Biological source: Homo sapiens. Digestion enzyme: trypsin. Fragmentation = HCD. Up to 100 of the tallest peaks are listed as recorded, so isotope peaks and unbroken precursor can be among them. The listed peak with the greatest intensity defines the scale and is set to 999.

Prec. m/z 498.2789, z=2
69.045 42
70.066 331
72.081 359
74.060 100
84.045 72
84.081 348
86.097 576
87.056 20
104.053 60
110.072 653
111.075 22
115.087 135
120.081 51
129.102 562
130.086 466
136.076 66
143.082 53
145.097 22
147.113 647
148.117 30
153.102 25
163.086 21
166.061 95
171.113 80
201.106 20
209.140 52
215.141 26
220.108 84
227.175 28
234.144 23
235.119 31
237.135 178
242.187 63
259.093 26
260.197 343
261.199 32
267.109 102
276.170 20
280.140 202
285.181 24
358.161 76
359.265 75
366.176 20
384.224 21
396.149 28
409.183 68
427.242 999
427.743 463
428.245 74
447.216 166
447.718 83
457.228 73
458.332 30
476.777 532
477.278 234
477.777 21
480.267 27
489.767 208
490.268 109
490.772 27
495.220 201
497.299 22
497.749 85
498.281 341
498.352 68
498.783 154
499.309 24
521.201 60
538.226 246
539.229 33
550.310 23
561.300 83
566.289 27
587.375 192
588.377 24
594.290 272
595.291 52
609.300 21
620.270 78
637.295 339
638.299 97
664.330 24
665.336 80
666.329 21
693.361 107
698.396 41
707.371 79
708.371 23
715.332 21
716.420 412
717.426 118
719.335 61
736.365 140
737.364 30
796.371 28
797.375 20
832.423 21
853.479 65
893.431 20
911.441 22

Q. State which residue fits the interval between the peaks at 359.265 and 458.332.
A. Delta = 99.067; match: valine (V) (residue mass 99.068).

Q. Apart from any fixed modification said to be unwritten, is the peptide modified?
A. Yes. Modification entry: carbamylation on the N-terminus.

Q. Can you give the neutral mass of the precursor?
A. It is 994.543 Da, since (m/z − 1.00728) × 2 gives that value.

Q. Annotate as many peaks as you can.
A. y1 +K 147.113, y2 +L 260.197, y3 +V 359.265, y4 +V 458.332, y5 +E 587.375, y6 +E 716.420, y7 +H 853.479, y7^2 427.242, b1 +(carb)-V 143.082, b2 +H 280.140, b3 +E 409.183, b4 +E 538.226, b5 +V 637.295, b6 +V 736.365, y1-H2O 129.102, y1-NH3 130.086, y2-H2O 242.187, a1 115.087, a5 609.300, a6 708.371, prec-NH3^2 489.767, prec^2 498.281, int(EE) 259.093, int(HE) 267.109, int(EEV) 358.161, int(HEE) 396.149, int(EEVV) 457.228, int(HEEV) 495.220, imm. V 72.081, imm. E-H2O 84.045, imm. K-NH3 84.081, imm. L/I 86.097, imm. H 110.072, imm. H iso1 111.075, y1 iso1 148.117, y2 iso1 261.199, y7^2 iso1 427.743, y7^2 iso2 428.245, prec-NH3^2 iso1 490.268, prec-NH3^2 iso2 490.772, prec^2 iso1 498.783, b4 iso1 539.229, y5 iso1 588.377, b5 iso1 638.299, y6 iso1 717.426, b6 iso1 737.364

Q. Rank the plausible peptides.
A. (carb)-VHEEVVLK, 0.99

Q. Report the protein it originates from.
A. Pre-mRNA cleavage complex 2 protein Pcf11 (PCF11, O94913), residues 1412 to 1419.

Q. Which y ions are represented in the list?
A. y1, y2, y3, y4, y5, y6 and y7.

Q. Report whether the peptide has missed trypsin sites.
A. Zero missed sites.

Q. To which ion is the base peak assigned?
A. What appears at m/z 427.242 is y7^2, namely the last 7 residues (HEEVVLK), charge 2+.